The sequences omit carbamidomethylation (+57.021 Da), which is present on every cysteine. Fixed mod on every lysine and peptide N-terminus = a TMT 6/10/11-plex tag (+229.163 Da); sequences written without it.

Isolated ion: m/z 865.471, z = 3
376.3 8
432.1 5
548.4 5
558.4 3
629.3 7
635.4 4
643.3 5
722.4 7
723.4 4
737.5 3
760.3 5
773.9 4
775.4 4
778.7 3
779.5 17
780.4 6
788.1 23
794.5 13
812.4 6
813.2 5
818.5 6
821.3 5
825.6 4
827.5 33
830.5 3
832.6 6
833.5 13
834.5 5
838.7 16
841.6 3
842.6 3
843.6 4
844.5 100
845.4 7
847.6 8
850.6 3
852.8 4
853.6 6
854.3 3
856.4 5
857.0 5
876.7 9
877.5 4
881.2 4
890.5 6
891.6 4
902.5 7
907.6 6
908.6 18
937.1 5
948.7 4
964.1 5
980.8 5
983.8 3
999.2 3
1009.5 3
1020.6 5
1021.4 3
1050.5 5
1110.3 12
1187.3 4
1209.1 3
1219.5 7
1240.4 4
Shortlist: {"SDKLPEEM[Oxidation]GLLQGSSGDK": "almost certain, 99%"}
Mods: oxidation on M8
Theoretical neutral mass: 2593.3878 Da
Share of listed intensity explained: 49%
Cleavages seen: 8 of 17
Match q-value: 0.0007
From protein: Cell surface glycoprotein MUC18 (MCAM, P43121)
Identified fragments: 376.3 y1+, 548.4 y3+, 635.4 y4+, 722.4 y5+, 723.4 y5+ isotope, 779.5 y6+, 780.4 y6+ isotope, 788.1 b10++, 838.7 y14-NH3++, 844.5 b11++, 890.5 y7-NH3+, 902.5 b4+, 907.6 y7+, 908.6 b12++, 937.1 b13++, 1020.6 y8+, 1021.4 y8+ isotope, 1110.3 b17++

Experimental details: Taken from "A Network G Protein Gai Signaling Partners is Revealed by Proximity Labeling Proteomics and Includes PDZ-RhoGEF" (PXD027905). organism=Homo sapiens. Reduction with DTT, chloroacetamide alkylation, trypsin digestion, C18 desalting, TMT10plex labeling, pooled, high-pH reversed-phase fractionation into 8 fractions; nano-LC C18 50 cm, Orbitrap Fusion, multinotch SPS-MS3 quantitation. Protease: trypsin. Mass spectrometer Orbitrap Fusion, fragmentation CID. MS2 resolution: low (0.5 m/z tolerance).